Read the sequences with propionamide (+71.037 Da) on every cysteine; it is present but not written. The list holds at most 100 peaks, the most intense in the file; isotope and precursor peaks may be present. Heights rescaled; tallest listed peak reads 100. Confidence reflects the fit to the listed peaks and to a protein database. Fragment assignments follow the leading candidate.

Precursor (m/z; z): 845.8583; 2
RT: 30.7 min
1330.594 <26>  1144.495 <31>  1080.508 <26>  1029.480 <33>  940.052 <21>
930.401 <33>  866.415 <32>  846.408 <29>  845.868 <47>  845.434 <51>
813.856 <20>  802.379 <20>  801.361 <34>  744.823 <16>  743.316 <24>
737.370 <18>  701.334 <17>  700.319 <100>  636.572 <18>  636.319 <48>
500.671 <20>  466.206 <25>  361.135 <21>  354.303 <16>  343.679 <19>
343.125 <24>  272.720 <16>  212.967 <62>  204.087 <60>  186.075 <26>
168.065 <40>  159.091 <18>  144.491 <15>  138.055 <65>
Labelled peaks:
- 159.091: immonium W
- 343.125: b4-H2O
- 361.135: b4
- 466.206: y4
- 636.319: y6-CH4SO
- 700.319: y6
- 737.370: y7-CH4SO
- 744.823: y13 2+
- 801.361: y7
- 813.856: precursor-CH4SO 2+
- 930.401: y8
- 1029.480: y9
- 1080.508: y10-CH4SO
- 1144.495: y10
- 1330.594: y11
Call: SDGTWDVETPHGSM[Oxidation]R (99%)
Modified residues: oxidation on M14; Calculated monoisotopic mass: 1689.7053 Da; Share of listed intensity explained: 44%; Backbone bonds with an ion: 8 of 14; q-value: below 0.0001; Protein's organism: Bos taurus; Neutral mass: 1689.702 Da; Order taken from the database: S1-D2, G3-T4, P10-H11, G12-R15

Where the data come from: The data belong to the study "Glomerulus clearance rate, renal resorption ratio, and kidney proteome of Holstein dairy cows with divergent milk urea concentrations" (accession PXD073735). Sampled organism(s): Bos taurus. Conditions of this sample: strain: German Holstein; material: kidney cortex and medulla; medium: total mixed ration, 15% crude protein. enzyme=trypsin. The spectra were recorded on Q Exactive HF.